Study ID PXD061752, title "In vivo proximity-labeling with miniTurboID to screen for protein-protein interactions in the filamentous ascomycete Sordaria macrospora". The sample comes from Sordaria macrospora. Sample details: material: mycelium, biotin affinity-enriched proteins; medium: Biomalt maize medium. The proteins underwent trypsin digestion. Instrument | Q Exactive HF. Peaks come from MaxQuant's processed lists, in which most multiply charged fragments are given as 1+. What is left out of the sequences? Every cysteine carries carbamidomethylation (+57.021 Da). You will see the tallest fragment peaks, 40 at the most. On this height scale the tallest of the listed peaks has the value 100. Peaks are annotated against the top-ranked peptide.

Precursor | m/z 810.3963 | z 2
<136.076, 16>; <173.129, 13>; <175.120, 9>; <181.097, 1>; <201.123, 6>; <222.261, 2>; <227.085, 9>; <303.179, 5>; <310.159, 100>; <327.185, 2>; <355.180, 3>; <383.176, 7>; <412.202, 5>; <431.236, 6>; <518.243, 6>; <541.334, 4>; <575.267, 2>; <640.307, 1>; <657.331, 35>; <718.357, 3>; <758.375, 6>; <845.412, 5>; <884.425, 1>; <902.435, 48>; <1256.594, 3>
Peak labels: 175.12 = y1 +R; 303.18 = y2 +Q; 431.24 = y3 +Q; 657.33 = y5 +PE; 758.38 = y6 +T; 845.41 = y7 +S; 902.44 = y8 +G; 1256.59 = y9 +K[Biotin]; 201.12 = b2 +SL; 718.36 = b4 +YK[Biotin]; 640.31 = y5-17; 884.43 = y8-18; 173.13 = a2; 412.20 = int(K[Biotin]G); 518.24 = int(YK[Biotin]); 575.27 = int(YK[Biotin]G); 136.08 = Y immonium
First choice: SLYK[Biotin]GSTPEQQR
Conf.: 0.90
Formula: C69H110N20O23S | Calculated mass: 1618.7773 Da | Error: +0.4 ppm | Bond coverage: 9 of 11 | Precursor neutral mass: 1618.778 Da